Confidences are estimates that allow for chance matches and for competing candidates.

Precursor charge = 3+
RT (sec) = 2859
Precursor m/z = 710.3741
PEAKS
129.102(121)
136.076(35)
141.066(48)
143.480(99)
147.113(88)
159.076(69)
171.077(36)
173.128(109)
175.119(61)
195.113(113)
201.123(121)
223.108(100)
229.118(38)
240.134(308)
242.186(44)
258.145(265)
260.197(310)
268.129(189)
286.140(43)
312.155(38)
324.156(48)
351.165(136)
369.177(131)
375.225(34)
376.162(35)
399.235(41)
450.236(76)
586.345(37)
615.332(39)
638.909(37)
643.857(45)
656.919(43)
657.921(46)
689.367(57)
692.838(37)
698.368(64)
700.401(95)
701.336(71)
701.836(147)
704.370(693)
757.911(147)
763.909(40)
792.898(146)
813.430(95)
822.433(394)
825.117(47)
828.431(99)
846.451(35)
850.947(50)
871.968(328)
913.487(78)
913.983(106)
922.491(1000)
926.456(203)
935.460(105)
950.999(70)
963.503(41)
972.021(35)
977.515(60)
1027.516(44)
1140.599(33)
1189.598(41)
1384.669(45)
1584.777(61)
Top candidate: [Carbamidomethyl]-EVTVEDLDEKRAQIADLK [toss-up, 45%]; or E[Carbamidomethyl]VTVEDLDEKRAQIADLK [toss-up, 45%]
Taxon: Caenorhabditis elegans
Neutral mass: 2128.100 Da
Ions assigned (best match):
| m/z | ion |
|---|---|
| 129.102 | y(1)-H2O |
| 147.113 | y(1) |
| 159.076 | a(1) |
| 173.128 | internal VT-CO |
| 201.123 | internal VT |
| 229.118 | internal VE |
| 242.186 | y(2)-H2O |
| 258.145 | a(2) |
| 260.197 | y(2) |
| 268.129 | b(2)-H2O |
| 286.140 | b(2) |
| 369.177 | b(3)-H2O |
| 375.225 | y(3) |
| 586.345 | y(10)^2 |
| 615.332 | y(16)^3 |
| 643.857 | y(11)^2 |
| 700.401 | y(12)^2 |
| 704.370 | precursor-H2O^3 |
| 757.911 | y(13)^2 |
| 813.430 | y(14)-H2O^2 |
| 822.433 | y(14)^2 |
| 871.968 | y(15)^2 |
| 913.487 | y(16)-H2O^2 |
| 913.983 | y(16)-NH3^2 |
| 922.491 | y(16)^2 |
| 926.456 | b(16)-H2O^2 |
| 935.460 | b(16)^2 |
| 963.503 | y(17)-NH3^2 |
| 972.021 | y(17)^2 |

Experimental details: The biological material was derived from Caenorhabditis elegans. Sample conditions: treatment: BS3 cross-linking; dose: 0.5 mM BS3; extract: in-gel trypsin digest of cross-linked bands. Proteins were cut into peptides with trypsin. Note that the instrument was Orbitrap Ascend.